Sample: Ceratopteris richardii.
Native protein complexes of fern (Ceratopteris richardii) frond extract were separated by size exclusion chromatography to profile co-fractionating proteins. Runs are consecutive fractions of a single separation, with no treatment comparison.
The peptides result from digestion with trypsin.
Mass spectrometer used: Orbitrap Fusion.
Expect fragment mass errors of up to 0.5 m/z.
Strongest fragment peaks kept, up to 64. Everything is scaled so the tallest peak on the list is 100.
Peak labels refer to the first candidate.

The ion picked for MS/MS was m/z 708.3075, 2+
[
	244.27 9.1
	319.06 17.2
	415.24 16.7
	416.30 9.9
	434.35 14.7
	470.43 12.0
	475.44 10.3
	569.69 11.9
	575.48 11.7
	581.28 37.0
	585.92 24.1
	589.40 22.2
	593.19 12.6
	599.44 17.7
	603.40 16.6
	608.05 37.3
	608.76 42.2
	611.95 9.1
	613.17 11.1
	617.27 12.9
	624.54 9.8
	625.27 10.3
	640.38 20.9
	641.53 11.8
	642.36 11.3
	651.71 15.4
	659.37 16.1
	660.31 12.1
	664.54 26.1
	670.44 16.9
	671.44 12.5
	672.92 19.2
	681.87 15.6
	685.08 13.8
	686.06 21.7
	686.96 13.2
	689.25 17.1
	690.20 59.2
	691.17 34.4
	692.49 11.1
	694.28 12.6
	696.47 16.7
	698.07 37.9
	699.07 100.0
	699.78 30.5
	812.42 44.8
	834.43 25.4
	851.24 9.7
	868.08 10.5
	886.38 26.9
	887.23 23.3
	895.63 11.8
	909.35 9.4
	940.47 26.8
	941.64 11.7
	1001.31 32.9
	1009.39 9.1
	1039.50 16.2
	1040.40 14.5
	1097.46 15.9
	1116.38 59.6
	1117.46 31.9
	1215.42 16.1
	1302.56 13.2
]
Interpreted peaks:
y3 +SGR 319.06
y5 +FD 581.28
y7 +SW(diox) 886.38
y8 +D 1001.31
y9 +D 1116.38
y10 +V 1215.42
y10++ 608.05
y11 +S 1302.56
y11++ 651.71
b4 415.24
b6 +DS 617.27
b9 +W(diox)FD 1097.46
precursor-H2O++ 699.07
y9 iso1 1117.46
Likeliest peptide: LSVDDSW(diox)FDSGR
Certainty: 0.90
Modified residues: dioxidation on W7
Calculated monoisotopic mass: 1414.6001 Da
Precursor mass error: +0.3 ppm
Matched intensity: 32%
Bond coverage: 8 of 11